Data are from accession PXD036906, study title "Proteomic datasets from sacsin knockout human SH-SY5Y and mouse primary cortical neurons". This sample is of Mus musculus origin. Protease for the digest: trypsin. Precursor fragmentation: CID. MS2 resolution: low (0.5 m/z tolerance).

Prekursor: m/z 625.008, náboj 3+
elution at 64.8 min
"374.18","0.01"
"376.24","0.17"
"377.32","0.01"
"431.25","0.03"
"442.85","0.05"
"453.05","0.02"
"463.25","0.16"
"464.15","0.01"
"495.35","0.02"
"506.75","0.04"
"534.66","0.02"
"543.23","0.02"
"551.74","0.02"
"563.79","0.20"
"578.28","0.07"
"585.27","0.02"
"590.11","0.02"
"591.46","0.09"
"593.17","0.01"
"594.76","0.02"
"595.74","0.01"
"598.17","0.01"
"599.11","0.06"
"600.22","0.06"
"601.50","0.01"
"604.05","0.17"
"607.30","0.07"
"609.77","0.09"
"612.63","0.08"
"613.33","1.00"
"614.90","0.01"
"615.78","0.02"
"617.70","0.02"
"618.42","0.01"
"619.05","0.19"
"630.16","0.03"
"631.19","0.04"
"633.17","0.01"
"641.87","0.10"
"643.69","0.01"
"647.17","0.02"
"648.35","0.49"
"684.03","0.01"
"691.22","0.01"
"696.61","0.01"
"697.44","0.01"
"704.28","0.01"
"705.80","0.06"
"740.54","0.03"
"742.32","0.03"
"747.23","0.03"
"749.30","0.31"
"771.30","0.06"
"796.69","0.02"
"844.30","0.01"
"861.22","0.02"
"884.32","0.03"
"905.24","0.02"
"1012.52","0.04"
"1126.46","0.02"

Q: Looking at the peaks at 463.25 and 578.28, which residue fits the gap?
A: That is a gap of 115.03, so it matches aspartate (D) (residue mass 115.03).

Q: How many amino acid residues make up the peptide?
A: 12 amino acid residues.

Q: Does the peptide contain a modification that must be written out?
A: Yes - a TMT 6/10/11-plex tag on the N-terminus and a TMT 6/10/11-plex tag on K12.

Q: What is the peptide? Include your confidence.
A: [TMT6plex]-QVDGIYYNLDSK[TMT6plex] (0.99)

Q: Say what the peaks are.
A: y1 = 376.24, y1 iso1 = 377.32, y2 = 463.25, y2 iso1 = 464.15, b7 2+ = 534.66, y3 = 578.28, p-H2O 3+ = 619.05, b9 2+ = 648.35, b10 2+ = 705.80, b11-H2O 2+ = 740.54, b5 = 742.32, b11 2+ = 749.30

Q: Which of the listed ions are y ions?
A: y1, y2 and y3.

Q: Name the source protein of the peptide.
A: Josephin-2 (Josd2, Q9CR30), residues 131 to 142.

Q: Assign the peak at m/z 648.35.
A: You are looking at b9 2+ at m/z 648.35, which corresponds to the first 9 residues (QVDGIYYNL), charge 2+.